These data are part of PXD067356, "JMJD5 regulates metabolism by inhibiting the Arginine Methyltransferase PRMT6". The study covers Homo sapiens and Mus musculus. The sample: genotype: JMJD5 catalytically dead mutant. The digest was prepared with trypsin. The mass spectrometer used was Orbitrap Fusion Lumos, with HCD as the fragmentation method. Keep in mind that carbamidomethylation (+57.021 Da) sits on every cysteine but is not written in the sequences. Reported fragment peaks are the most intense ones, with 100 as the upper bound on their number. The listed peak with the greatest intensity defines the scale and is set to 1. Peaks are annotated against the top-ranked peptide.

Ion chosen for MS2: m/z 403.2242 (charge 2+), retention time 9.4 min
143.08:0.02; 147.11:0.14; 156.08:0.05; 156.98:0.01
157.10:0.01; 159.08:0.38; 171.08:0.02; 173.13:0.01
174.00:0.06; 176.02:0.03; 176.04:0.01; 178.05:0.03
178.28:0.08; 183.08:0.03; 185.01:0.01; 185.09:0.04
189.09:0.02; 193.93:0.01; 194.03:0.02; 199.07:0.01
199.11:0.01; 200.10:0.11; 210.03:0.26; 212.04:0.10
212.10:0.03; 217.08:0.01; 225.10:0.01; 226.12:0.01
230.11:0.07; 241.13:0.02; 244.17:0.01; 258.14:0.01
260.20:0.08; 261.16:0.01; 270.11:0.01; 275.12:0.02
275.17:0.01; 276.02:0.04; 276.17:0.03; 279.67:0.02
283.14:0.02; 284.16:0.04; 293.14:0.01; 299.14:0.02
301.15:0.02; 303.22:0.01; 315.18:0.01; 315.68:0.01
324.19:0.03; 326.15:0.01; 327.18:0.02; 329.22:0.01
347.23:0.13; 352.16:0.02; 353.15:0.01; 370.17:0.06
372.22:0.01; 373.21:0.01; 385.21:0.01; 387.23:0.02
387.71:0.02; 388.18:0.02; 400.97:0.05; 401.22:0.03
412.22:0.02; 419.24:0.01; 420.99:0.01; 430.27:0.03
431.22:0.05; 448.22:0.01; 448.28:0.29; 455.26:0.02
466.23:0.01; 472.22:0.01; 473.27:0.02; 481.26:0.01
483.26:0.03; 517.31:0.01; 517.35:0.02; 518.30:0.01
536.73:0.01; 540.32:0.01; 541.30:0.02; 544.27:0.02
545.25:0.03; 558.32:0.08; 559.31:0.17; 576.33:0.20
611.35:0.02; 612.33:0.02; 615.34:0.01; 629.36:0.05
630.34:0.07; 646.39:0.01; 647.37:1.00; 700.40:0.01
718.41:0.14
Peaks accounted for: 147.11 [y1 +K]; 260.20 [y2 +L]; 347.23 [y3 +S]; 448.28 [y4 +T]; 576.33 [y5 +Q]; 647.37 [y6 +A]; 324.19 [y6++]; 718.41 [y7 +A]; 159.08 [b2 +SA]; 230.11 [b3 +A]; 329.22 [y3-H2O]; 430.27 [y4-H2O]; 558.32 [y5-H2O]; 559.31 [y5-NH3]; 279.67 [y5-H2O++]; 629.36 [y6-H2O]; 630.34 [y6-NH3]; 315.18 [y6-H2O++]; 315.68 [y6-NH3++]; 700.40 [y7-H2O]; 212.10 [b3-H2O]; 143.08 [int. AA]; 171.08 [int. TS-H2O]; 189.09 [int. TS]; 200.10 [int. AQ]; 283.14 [int. AQT-H2O]; 301.15 [int. AQT]; 388.18 [int. AQTS]
ID: SAAQTSLK, probability 99%
PTMs: none; Monoisotopic mass: 804.4341 Da; Precursor error: -0.4 ppm; Matched intensity: 64%; Cleavages seen: 7 of 7; From protein: F-box only protein 5 (FBXO5, Q9UKT4); Position in protein: 331-338; Protein's organism: Homo sapiens; Measured neutral mass: 804.434 Da